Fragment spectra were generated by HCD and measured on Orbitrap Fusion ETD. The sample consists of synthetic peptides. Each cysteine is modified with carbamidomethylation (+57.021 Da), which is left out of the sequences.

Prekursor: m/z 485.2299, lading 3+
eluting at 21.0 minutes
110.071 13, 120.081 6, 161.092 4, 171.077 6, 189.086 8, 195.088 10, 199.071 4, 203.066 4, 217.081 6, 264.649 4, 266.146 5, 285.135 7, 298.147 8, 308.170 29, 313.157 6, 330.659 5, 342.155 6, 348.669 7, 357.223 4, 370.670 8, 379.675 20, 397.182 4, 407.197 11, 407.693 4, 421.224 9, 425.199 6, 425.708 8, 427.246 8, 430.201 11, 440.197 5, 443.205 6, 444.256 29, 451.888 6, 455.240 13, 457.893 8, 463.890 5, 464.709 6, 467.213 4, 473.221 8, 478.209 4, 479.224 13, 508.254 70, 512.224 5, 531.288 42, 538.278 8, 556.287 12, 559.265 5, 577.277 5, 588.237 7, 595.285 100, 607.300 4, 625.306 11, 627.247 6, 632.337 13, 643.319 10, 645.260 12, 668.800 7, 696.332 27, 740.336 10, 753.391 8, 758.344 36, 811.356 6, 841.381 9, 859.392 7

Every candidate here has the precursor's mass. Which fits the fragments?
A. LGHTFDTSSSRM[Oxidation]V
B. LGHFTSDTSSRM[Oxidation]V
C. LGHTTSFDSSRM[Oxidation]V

LGHFTSDTSSRM[Oxidation]V (B). Number of matched b and y ions: 9 for A, 16 for B and 8 for C.

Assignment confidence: 0.99
Fragment matches: 110.07 immonium H, 120.08 immonium F, 161.09 int. TS-CO, 171.08 int. TS-H2O, 189.09 int. TS, 195.09 int. GH, 199.07 int. DT-H2O, 203.07 int. SD, 217.08 int. DT, 266.15 y5-CH4SO++, 285.14 int. HF, 298.15 y5++, 308.17 b3+, 313.16 b6-H2O++, 342.16 int. GHF, 348.67 y6++, 357.22 y3-CH4SO+, 370.67 b7-H2O++, 379.68 b7++, 397.18 y7-H2O++, 421.22 y3+, 427.25 a4+, 430.20 b8++, 443.21 int. GHFT, 444.26 y4-CH4SO+, 455.24 b4+, 464.71 b9-H2O++, 478.21 int. SSRM[Oxidation], 479.22 parent-H2O+++, 508.25 y4+, 531.29 y5-CH4SO+, 538.28 b5-H2O+, 556.29 b5+, 577.28 y5-H2O+, 595.29 y5+, 625.31 b6-H2O+, 632.34 y6-CH4SO+, 643.32 b6+, 668.80 b12++, 696.33 y6+, 740.34 b7-H2O+, 758.34 b7+, 811.36 y7+, 841.38 b8-H2O+, 859.39 b8+